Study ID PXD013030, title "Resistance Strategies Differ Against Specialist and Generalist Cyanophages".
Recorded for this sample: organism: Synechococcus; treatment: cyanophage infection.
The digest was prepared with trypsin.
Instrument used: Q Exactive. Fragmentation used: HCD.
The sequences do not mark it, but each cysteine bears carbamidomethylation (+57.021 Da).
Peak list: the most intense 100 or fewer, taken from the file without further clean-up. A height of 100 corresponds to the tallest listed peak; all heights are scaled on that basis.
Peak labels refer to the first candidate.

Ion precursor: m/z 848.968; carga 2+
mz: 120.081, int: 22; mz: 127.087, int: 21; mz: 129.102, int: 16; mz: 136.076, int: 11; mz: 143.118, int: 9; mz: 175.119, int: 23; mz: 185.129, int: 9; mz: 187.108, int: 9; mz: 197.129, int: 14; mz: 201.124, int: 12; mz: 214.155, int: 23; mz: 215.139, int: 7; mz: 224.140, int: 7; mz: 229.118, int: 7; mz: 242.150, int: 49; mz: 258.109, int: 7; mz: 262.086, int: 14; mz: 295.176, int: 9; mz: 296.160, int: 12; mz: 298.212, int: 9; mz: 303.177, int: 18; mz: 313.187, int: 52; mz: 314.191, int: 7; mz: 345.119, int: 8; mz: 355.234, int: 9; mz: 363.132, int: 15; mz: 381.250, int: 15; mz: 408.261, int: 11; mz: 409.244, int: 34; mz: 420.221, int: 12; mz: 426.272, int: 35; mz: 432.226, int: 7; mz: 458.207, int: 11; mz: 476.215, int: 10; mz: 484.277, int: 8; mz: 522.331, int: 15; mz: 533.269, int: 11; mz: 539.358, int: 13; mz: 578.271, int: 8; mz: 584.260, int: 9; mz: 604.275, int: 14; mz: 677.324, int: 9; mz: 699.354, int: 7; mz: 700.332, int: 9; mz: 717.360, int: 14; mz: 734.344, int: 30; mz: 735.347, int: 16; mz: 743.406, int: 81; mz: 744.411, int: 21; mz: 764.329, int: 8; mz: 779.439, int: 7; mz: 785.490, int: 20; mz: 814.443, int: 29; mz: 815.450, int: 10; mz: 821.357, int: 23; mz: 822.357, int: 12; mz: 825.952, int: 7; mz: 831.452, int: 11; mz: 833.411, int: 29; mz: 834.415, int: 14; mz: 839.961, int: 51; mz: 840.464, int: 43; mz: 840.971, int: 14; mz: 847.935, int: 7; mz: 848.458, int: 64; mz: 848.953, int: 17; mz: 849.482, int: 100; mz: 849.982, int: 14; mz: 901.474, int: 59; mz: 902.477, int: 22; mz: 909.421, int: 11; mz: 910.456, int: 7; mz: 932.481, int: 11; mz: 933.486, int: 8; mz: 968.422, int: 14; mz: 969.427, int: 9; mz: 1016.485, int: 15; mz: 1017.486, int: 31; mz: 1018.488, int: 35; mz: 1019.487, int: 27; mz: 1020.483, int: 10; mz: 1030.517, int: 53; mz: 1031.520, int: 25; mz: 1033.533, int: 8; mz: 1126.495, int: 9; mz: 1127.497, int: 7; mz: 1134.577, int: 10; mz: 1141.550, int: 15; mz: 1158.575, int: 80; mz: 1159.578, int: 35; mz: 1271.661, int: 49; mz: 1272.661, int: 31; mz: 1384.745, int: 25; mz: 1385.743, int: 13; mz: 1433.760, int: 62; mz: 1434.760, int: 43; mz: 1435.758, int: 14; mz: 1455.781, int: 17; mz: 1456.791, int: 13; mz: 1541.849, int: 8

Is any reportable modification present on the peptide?
The answer is no.

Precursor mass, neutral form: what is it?
1695.921 Da, found by subtracting 1.00728 from the m/z and multiplying the difference by 2.

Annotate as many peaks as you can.
175.119 y1, 303.177 y2, 533.269 y4, 743.406 y6, 814.443 y7, 901.474 y8, 1030.517 y9, 1158.575 y10, 1271.661 y11, 1384.745 y12, 1455.781 y13, 242.150 b2, 313.187 b3, 426.272 b4, 539.358 b5, 1141.550 y10-NH3, 224.140 b2-H2O, 295.176 b3-H2O, 296.160 b3-NH3, 408.261 b4-H2O, 409.244 b4-NH3, 522.331 b5-NH3, 214.155 a2, 839.961 precursor-H2O^2, 185.129 int(LA), 197.129 int(LT-H2O), 215.139 int(LT), 258.109 int(QE), 298.212 int(LAL), 355.234 int(LLQ), 484.277 int(LLQE), 314.191 b3 M+1, 744.411 y6 M+1, 815.450 y7 M+1, 840.464 precursor-H2O^2 M+1, 840.971 precursor-H2O^2 M+2, 902.477 y8 M+1, 1031.520 y9 M+1, 1159.578 y10 M+1, 1272.661 y11 M+1, 1385.743 y12 M+1, 1456.791 y13 M+1

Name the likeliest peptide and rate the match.
QLALLQESAPLTEQR
Probability: 0.99
Close rivals: none

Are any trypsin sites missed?
Count: 0.